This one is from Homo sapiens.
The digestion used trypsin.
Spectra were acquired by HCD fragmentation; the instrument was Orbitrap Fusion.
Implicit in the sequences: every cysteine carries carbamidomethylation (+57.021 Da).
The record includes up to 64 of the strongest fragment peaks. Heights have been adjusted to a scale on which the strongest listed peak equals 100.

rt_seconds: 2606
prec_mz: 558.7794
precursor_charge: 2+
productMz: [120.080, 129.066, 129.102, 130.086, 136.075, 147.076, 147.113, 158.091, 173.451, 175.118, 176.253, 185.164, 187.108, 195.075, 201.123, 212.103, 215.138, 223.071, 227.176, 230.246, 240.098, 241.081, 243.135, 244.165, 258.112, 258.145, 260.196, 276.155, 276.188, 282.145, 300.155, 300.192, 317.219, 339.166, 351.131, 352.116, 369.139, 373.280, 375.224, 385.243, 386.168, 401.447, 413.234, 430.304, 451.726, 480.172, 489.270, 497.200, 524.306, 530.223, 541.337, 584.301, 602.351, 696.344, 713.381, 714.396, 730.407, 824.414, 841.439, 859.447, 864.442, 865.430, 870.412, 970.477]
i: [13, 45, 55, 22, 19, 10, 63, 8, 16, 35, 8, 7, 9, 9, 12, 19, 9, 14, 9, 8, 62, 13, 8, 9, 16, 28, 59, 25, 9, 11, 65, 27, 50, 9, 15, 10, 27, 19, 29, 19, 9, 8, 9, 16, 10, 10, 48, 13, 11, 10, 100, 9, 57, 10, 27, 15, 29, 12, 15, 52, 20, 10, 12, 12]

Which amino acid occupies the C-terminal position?
Lysine, i.e. K.

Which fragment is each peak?
147.113 y1 +K, 276.155 y2 +E, 375.224 y3 +V, 489.270 y4 +N, 602.351 y5 +L, 730.407 y6 +Q, 859.447 y7 +E, 258.112 b2 +EQ, 129.102 y1-H2O, 130.086 y1-NH3, 258.145 y2-H2O, 713.381 y6-NH3, 841.439 y7-H2O, 970.477 y8-NH3, 240.098 b2-H2O, 241.081 b2-NH3, 369.139 b3-H2O, 497.200 b4-H2O, 386.168 QEQ internal

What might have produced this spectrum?
1. EQEQLNVEK - 0.99

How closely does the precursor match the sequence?
m/z calculated: 558.7802. Resulting error: -1.4 ppm.

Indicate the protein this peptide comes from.
Thyroid receptor-interacting protein 11 (TRIP11, Q15643), residues 335 to 343.

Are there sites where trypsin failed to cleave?
The peptide contains none.